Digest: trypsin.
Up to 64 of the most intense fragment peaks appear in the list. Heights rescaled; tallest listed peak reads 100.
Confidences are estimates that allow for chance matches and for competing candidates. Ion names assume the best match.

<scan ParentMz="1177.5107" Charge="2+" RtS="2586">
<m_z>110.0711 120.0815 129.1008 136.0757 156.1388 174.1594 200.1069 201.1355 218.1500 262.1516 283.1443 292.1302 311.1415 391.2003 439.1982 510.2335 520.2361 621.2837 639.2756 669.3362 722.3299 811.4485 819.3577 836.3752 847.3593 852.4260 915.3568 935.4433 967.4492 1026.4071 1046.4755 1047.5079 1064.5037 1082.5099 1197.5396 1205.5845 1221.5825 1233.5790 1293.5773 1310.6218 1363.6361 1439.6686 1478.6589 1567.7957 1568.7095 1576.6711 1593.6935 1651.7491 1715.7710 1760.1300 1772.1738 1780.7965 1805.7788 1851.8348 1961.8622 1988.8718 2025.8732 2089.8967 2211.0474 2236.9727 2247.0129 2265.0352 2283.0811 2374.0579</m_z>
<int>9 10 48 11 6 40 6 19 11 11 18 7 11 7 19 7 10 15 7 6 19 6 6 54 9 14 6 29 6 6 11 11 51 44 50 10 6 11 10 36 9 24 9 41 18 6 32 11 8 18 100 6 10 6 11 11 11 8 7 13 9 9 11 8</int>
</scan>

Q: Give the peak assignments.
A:
mz,ion
262.1516,y2
520.2361,y4
621.2837,y5
722.3299,y6
836.3752,y7
935.4433,y8
1082.5099,y9
1197.5396,y10
1310.6218,y11
1439.6686,y12
1568.7095,y13
311.1415,b2
439.1982,b3
510.2335,b4
639.2756,b5
915.3568,b7
1064.5037,y9-H2O
1651.7491,y14-CH4SO
1780.7965,y15-CH4SO
1851.8348,y16-CH4SO
2025.8732,y17-H2O
283.1443,a2
292.1302,internal-YQ
120.0815,immonium F
136.0757,immonium Y

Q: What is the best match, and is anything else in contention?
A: FYQAEM(ox)EELDFVNTTEESR
Certainty: 99%

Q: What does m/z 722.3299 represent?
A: Ion y6 is the peak at m/z 722.3299: the last 6 residues (TTEESR), charge 1+.

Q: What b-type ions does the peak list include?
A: b2, b3, b4, b5 and b7.

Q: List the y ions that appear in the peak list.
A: y2, y4, y5, y6, y7, y8, y9, y10, y11, y12 and y13.

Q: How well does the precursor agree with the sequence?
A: Theoretical m/z 1177.5101; mass error +0.5 ppm.